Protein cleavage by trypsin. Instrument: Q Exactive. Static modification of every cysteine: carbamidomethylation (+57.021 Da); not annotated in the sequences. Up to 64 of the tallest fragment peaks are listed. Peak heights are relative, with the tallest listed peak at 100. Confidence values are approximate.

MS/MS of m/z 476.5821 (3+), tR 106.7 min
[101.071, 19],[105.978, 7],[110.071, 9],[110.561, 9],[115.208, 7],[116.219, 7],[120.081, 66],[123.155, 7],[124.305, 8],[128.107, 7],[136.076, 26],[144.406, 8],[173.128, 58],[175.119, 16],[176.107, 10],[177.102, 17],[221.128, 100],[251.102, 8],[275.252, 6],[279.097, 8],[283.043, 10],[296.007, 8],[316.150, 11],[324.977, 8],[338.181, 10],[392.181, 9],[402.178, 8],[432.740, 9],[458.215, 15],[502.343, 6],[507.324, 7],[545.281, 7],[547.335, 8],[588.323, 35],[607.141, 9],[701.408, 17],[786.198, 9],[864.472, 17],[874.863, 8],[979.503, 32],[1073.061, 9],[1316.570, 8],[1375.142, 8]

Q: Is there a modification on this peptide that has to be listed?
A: No, none.

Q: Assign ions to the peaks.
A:
175.119	y1+
338.181	y2+
588.323	y4+
701.408	y5+
864.472	y6+
432.740	y6++
979.503	y7+
458.215	y3-NH3+
221.128	a2+
251.102	internal DY-CO
279.097	internal DY
316.150	internal TVD
392.181	internal DYL
110.071	imm(H)
120.081	imm(F)
136.076	imm(Y)

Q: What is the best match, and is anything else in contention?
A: TFTVDYLLHYR (confident)

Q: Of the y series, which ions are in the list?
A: y1, y2, y4, y5, y6 and y7.

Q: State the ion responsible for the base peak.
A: The m/z 221.128 peak is a2+, meaning the first 2 residues (TF), charge 1+, minus CO.

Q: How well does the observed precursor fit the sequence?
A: The calculated value is m/z 476.5821, and the resulting error is 0.0 ppm.

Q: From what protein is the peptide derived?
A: Ependymin-2-like (LOC115590600, A0A671U283), residues 73 to 83.